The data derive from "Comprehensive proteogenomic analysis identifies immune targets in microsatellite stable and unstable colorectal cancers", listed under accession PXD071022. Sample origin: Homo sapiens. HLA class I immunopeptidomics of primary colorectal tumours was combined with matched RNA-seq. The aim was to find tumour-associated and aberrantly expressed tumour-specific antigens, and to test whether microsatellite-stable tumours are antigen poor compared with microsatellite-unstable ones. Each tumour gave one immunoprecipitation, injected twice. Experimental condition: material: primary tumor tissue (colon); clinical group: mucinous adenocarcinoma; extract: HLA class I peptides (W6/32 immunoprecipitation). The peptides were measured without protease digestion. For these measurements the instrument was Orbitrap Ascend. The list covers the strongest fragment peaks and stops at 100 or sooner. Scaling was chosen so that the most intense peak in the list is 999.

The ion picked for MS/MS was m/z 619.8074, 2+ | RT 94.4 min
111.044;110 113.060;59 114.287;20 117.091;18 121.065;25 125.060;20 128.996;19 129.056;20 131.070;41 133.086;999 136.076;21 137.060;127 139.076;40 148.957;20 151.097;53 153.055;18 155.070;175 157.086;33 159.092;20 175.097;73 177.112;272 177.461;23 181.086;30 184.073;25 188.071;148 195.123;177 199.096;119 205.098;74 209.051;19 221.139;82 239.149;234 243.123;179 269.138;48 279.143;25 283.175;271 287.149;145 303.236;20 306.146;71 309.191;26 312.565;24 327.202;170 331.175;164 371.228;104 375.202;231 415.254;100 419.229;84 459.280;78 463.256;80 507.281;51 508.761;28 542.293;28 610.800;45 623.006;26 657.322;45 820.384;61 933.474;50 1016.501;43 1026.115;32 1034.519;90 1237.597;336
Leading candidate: KQDAVDYLTW - 0.99
PTMs: none | Formula: C57H83N13O18 | Calculated monoisotopic mass: 1237.5979 Da | Precursor mass error: +1.9 ppm | Share of listed intensity explained: 16% | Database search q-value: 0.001 | From protein: U5 small nuclear ribonucleoprotein 200 kDa helicase (SNRNP200, O75643) | Residues: 1748-1757 | Observed mass: 1237.600 Da | Order not shown by the fragments: K1-V5
Annotated peaks: immonium Y 136.08, immonium W 159.09, y(1)+ 205.10, b(2)-H2O+ 239.15, y(2)+ 306.15, y(3)+ 419.23, b(9)-H2O++ 508.76, b(5)+ 542.29, prec-H2O++ 610.80, b(6)+ 657.32, b(7)+ 820.38, b(8)+ 933.47, b(9)-H2O+ 1016.50, b(9)+ 1034.52